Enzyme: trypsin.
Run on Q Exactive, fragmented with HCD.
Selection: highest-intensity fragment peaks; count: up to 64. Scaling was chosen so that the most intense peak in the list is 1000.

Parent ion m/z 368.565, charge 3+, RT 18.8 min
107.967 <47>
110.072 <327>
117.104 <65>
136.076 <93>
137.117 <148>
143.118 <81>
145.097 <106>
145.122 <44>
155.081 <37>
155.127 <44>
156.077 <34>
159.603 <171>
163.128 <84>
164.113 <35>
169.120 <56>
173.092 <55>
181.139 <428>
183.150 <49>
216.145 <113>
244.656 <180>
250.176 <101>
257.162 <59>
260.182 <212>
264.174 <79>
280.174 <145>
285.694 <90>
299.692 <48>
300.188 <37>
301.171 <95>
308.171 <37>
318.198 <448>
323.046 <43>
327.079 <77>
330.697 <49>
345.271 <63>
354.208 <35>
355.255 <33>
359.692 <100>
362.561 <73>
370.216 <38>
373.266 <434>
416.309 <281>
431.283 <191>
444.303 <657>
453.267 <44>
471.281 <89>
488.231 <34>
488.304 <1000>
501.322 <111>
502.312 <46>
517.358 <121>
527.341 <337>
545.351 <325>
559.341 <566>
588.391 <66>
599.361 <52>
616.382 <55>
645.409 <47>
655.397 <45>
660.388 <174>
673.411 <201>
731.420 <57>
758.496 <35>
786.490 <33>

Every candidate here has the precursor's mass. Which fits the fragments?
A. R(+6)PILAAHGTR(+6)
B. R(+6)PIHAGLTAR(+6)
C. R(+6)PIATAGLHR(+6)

Answer: C (R(+6)PIATAGLHR(+6)). b and y ions that find a matching peak: 5 for A, 5 for B and 20 for C.

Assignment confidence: 99%
Explained peaks: 488.304 (y4) | 444.303 (b4) | 559.341 (y5) | 318.198 (y2) | 373.266 (b3) | 181.139 (y1) | 527.341 (b5-H2O) | 110.072 (Imm-H) | 545.351 (b5) | 416.309 (a4) | 260.182 (b2) | 673.411 (b7) | 431.283 (y3) | 244.656 (y4^2) | 660.388 (y6) | 159.603 (y2^2) | 280.174 (y5^2) | 517.358 (a5) | 216.145 (y3^2) | 145.097 (internal AT-CO) | 301.171 (y2-NH3) | 471.281 (y9^2) | 163.128 (y1-H2O) | 264.174 (b5-H2O^2) | 362.561 (p-H2O^3) | 588.391 (a6) | 345.271 (a3) | 731.420 (y7) | 173.092 (internal AT) | 616.382 (b6) | 599.361 (b6-NH3) | 330.697 (y6^2) | 299.692 (b6-H2O^2) | 655.397 (b7-H2O) | 308.171 (internal GLH) | 300.188 (b6-NH3^2) | 155.081 (internal AT-H2O) | 164.113 (y1-NH3) | 758.496 (a8) | 786.490 (b8) | 355.255 (b3-H2O)